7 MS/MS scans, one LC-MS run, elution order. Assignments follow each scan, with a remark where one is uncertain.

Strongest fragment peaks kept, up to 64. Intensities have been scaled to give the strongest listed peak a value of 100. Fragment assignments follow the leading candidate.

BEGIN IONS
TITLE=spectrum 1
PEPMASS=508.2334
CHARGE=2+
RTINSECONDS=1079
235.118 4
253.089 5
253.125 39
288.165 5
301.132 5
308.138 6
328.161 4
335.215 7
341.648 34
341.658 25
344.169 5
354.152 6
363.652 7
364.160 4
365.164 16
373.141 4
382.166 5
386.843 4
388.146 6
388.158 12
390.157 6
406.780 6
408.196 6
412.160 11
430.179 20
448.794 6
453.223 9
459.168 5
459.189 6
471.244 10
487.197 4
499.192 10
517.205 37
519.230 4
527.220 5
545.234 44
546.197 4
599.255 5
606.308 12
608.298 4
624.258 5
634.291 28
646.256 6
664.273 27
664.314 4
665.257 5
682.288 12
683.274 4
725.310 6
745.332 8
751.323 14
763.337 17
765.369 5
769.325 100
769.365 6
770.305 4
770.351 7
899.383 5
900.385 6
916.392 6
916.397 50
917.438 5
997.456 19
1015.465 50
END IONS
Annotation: 253.125 -> y2 +PH; 382.166 -> y3 +E; 545.234 -> y4 +Y; 682.288 -> y5 +H; 341.648 -> y5(2+); 769.325 -> y6 +S; 916.397 -> y7 +F; 471.244 -> b4; 634.291 -> b5 +Y; 763.337 -> b6 +E; 235.118 -> y2-18; 364.160 -> y3-18; 527.220 -> y4-18; 664.273 -> y5-18; 751.323 -> y6-18; 453.223 -> b4-18; 745.332 -> b6-18; 388.158 -> internal SHY; 517.205 -> internal SHYE
Top candidate: VFSHYEPH
How sure: near certain, 99%
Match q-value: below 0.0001

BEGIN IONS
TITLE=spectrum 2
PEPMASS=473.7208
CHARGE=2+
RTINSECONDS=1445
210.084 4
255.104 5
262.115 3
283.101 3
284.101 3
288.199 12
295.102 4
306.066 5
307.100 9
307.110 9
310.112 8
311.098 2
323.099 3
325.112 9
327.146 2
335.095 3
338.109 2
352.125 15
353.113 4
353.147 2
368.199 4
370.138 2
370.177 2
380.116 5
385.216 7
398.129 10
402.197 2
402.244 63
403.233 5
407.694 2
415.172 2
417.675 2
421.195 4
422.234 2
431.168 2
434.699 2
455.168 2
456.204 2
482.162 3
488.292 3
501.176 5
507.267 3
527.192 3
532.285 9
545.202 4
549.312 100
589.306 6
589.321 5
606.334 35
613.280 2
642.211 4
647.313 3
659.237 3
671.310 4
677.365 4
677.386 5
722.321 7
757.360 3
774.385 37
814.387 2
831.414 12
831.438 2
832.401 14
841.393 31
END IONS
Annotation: 288.199 -> y2 +IR; 402.244 -> y3 +N; 549.312 -> y4 +F; 606.334 -> y5 +G; 677.365 -> y6 +A; 774.385 -> y7 +N[Ammonia-loss]; 831.414 -> y8 +G; 398.129 -> b5; 545.202 -> b6 +F; 659.237 -> b7 +N; 385.216 -> y3-17; 532.285 -> y4-17; 589.306 -> y5-17; 757.360 -> y7-17; 814.387 -> y8-17; 407.694 -> y8-17(2+); 323.099 -> b4-18; 380.116 -> b5-18; 527.192 -> b6-18; 642.211 -> b7-17; 262.115 -> internal FN; 283.101 -> internal GN[Ammonia-loss]AG
Top candidate: DGN[Ammonia-loss]AGFNIR
How sure: likely, 75%
Also possible: something unlisted [long shot, 25%]

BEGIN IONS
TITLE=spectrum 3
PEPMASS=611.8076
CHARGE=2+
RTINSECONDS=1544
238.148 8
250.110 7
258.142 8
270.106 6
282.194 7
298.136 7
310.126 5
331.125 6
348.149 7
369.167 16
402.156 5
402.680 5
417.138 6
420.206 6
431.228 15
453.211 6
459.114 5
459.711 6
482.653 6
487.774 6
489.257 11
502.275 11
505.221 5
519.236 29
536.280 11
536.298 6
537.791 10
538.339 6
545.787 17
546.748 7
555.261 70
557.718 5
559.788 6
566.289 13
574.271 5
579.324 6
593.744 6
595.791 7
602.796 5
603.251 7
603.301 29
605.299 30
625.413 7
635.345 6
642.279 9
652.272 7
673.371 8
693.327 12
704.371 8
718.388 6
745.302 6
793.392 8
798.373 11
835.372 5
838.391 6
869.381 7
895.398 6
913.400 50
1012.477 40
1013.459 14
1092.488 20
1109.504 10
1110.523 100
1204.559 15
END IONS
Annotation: 505.221 -> y5; 642.279 -> y6 +H; 798.373 -> y8 +GV; 913.400 -> y9 +D; 1012.477 -> y10 +V; 1109.504 -> y11 +P; 555.261 -> y11(2+); 718.388 -> b7; 331.125 -> y3-18; 895.398 -> y9-18; 1092.488 -> y11-17; 546.748 -> y11-17(2+); 536.280 -> b11-18(2+); 602.796 -> precursor-18(2+); 603.301 -> precursor-17(2+); 605.299 -> internal PVDGVH
Top candidate: LPVDGVHVGQSD
How sure: near certain, 99%
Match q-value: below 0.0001

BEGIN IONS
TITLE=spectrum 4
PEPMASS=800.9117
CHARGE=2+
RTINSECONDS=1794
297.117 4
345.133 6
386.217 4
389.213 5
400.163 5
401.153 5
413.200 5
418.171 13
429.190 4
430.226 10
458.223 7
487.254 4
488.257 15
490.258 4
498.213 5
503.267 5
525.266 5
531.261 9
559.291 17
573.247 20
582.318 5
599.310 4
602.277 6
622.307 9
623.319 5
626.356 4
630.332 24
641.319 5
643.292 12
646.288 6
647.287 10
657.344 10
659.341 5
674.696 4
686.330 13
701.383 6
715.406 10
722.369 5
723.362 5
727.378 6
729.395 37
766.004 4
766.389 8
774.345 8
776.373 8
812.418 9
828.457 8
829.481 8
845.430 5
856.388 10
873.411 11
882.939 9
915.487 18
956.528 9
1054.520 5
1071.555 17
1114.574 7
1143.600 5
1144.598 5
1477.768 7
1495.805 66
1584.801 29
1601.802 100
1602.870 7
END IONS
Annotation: 389.213 -> y3 +QNK; 715.406 -> y6 +VQV; 915.487 -> y8 +AQ[Deamidated]; 1143.600 -> y10 +DI; 458.223 -> b5; 573.247 -> b6 +D; 686.330 -> b7 +I; 599.310 -> y5-17; 430.226 -> a5; 1144.598 -> y10 iso1
Top candidate: AGTDIDIAQ[Deamidated]VQVQNK
How sure: likely, 75%
Also possible: something unlisted [long shot, 25%]

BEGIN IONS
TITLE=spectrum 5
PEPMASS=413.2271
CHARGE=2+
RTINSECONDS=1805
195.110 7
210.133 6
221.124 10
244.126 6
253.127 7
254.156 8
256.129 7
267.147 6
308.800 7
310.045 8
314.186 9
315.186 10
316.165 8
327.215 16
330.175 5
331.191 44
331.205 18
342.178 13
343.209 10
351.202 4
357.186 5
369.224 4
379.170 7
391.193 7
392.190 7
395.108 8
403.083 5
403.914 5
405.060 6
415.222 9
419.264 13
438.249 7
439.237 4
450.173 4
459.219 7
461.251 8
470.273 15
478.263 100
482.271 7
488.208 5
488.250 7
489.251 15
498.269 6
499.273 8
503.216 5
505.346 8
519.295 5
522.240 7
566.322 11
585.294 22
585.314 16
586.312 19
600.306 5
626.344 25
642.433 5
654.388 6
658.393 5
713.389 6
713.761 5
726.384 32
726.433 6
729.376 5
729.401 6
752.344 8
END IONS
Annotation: 331.191 -> y3 +PSK; 478.263 -> y4 +F; 726.384 -> y6 +TF; 330.175 -> b3-18
Top candidate: VTFFPSK
How sure: very likely, 85%
Also possible: something unlisted [long shot, 15%]
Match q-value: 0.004

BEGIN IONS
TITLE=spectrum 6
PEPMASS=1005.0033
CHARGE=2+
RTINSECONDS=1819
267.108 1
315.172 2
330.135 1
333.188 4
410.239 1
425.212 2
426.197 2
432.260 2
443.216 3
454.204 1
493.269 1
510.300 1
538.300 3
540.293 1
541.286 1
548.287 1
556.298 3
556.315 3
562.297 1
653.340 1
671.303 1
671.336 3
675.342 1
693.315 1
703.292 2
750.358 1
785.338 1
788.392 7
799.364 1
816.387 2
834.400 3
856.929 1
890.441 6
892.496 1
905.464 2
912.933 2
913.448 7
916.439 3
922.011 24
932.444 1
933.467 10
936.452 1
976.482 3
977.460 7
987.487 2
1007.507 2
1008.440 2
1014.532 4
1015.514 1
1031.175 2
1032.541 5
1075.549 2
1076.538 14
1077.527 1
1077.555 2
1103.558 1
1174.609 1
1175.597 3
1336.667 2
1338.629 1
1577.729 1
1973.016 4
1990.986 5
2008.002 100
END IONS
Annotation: 333.188 -> y3 +ASR; 432.260 -> y4 +V; 675.342 -> y6 +QN[Deamidated]; 890.441 -> y8 +TN; 977.460 -> y9 +S; 1076.538 -> y10 +V; 1175.597 -> y11 +V; 912.933 -> y17(2+); 443.216 -> b5; 556.315 -> b6 +I; 671.336 -> b7 +D; 834.400 -> b8 +Y; 933.467 -> b9 +V; 1032.541 -> b10 +V; 1577.729 -> b15; 315.172 -> y3-18; 425.212 -> b5-18; 426.197 -> b5-17; 538.300 -> b6-18; 816.387 -> b8-18; 916.439 -> b9-17; 1014.532 -> b10-18; 1015.514 -> b10-17
Top candidate: LANGSIDYVVSTNQN[Deamidated]VASR
How sure: toss-up, 50%
Also possible: LANGSIDYVVSTNQ[Deamidated]NVASR [toss-up, 45%]

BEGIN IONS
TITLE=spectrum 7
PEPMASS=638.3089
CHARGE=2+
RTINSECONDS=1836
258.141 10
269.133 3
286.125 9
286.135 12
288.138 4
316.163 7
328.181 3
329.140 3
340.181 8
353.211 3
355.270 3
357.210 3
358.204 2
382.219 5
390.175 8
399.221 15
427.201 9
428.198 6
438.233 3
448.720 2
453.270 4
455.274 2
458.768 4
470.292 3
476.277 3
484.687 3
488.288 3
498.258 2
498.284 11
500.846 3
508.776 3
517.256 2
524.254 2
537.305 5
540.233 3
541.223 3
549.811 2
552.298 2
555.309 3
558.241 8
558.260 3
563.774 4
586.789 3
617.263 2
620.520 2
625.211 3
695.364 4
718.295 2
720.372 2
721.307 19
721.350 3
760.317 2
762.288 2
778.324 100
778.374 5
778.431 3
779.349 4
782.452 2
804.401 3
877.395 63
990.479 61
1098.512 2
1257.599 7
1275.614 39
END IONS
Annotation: 427.201 -> y3 +HDR; 558.241 -> y4 +M; 721.307 -> y5 +Y; 778.324 -> y6 +G; 877.395 -> y7 +V; 990.479 -> y8 +L; 286.135 -> b3 +DGI; 399.221 -> b4 +L; 498.284 -> b5 +V; 555.309 -> b6 +G; 540.233 -> y4-18; 541.223 -> y4-17; 760.317 -> y6-18; 537.305 -> b6-18; 258.141 -> a3; 470.292 -> a5; 1275.614 -> precursor
Top candidate: DGILVGYMHDR
How sure: near certain, 99%
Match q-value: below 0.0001

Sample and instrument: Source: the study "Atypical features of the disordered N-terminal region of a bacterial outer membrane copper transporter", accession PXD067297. Biological source: Caulobacter vibrioides NA1000. Sample details: strain: NA1000; medium: PYE. Digest: trypsin. Acquisition instrument: timsTOF Pro.